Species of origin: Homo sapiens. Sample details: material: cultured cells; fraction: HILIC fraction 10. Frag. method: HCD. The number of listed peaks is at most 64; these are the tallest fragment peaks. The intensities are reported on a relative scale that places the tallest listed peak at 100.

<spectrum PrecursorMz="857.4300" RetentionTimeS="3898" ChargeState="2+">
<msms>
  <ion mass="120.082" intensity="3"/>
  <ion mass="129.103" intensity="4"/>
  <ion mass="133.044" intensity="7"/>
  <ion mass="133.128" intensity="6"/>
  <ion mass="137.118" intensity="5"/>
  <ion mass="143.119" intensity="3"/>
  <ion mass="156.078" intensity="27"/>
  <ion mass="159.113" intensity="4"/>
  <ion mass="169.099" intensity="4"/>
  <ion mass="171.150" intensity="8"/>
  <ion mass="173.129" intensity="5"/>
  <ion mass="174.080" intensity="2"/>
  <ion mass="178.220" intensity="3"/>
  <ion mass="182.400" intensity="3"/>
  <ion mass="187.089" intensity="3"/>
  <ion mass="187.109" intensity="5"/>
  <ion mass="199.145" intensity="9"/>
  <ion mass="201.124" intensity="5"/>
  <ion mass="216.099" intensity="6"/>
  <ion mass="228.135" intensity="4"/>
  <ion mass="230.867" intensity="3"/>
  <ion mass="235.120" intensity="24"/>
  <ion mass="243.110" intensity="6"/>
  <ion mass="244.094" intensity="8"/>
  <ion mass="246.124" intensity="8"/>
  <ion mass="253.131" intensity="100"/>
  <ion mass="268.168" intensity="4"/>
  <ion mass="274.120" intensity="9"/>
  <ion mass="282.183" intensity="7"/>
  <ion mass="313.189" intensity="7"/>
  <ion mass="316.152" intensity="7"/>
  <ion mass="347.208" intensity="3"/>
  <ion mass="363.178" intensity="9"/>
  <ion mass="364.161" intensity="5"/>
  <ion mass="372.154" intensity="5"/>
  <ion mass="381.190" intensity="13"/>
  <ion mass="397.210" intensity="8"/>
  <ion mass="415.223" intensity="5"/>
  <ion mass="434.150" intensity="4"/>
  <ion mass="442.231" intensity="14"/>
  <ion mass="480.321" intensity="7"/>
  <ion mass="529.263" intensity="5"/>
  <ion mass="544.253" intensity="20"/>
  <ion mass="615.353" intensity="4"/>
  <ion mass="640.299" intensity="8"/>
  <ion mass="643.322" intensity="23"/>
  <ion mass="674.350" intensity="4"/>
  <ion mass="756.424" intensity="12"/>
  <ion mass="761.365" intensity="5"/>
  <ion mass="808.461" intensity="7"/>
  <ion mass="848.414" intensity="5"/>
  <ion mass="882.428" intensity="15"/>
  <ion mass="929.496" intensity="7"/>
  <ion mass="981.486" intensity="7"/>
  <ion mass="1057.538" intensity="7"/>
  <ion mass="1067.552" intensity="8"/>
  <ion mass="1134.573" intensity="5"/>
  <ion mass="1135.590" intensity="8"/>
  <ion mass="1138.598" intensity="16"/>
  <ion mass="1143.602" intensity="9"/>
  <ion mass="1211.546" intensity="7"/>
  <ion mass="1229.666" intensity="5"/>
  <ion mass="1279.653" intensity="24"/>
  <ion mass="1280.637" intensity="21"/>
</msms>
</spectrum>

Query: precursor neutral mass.
Result 1712.845 Da; calc: (m/z − 1.00728) × 2.

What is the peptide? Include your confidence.
VSLDNQEATIVYQPH
Est. probability: 0.99

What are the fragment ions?
y2 = 253.131; y1 = 156.078; y2-H2O = 235.120; y5 = 643.322; y4 = 544.253; y3 = 381.190; y3-H2O = 363.178; b6-NH3 = 640.299; b4-H2O = 397.210; b3-H2O = 282.183; y9 = 1057.538; int. SLD = 316.152; int. NQ = 243.110; b2 = 187.109; y3-NH3 = 364.161; int. SL = 201.124; int. NQE = 372.154; b4 = 415.223; b5 = 529.263; int. SL-CO = 173.129; a2 = 159.113; b2-H2O = 169.099

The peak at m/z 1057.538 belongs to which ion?
The m/z 1057.538 peak is y9, meaning the last 9 residues (EATIVYQPH), charge 1+.

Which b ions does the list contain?
b2, b4 and b5.

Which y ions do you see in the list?
y1, y2, y3, y4, y5 and y9.

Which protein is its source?
Copper-transporting ATPase 1 (ATP7A, Q04656), residues 204 to 218.